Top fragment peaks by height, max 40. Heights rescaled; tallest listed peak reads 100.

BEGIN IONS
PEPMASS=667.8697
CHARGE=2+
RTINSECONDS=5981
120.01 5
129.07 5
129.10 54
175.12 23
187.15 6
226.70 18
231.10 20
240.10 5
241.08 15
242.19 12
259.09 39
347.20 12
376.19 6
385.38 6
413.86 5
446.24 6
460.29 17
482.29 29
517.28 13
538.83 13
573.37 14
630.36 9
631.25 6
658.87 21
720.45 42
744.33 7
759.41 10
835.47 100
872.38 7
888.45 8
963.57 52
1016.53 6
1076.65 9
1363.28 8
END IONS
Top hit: EEIKDFLLTAR, 0.99
Formula: C60H99N15O19; Precursor mass error: +0.5 ppm; Backbone bonds with an ion: 8 of 10; Species: Homo sapiens; Observed mass: 1333.725 Da; Order not shown by the fragments: T9-A10
Fragment matches: {"y1": 175.12, "a2": 231.10, "b2-H2O": 241.08, "internal-IK": 242.19, "b2": 259.09, "y3": 347.20, "internal-DFL": 376.19, "y4": 460.29, "y8++": 482.29, "y9++": 538.83, "y5": 573.37, "precursor-H2O++": 658.87, "y6": 720.45, "y7": 835.47, "y8": 963.57, "y9": 1076.65}

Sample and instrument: The sample was prepared from Homo sapiens. Experimental condition: strain: HEK293T; material: nuclear extract; extract: pull-down with biotinylated G4-containing core promoter DNA; treatment: vehicle (DMSO). The digest was prepared with trypsin. The instrument in this experiment was Orbitrap Exploris 480; ions were fragmented by HCD.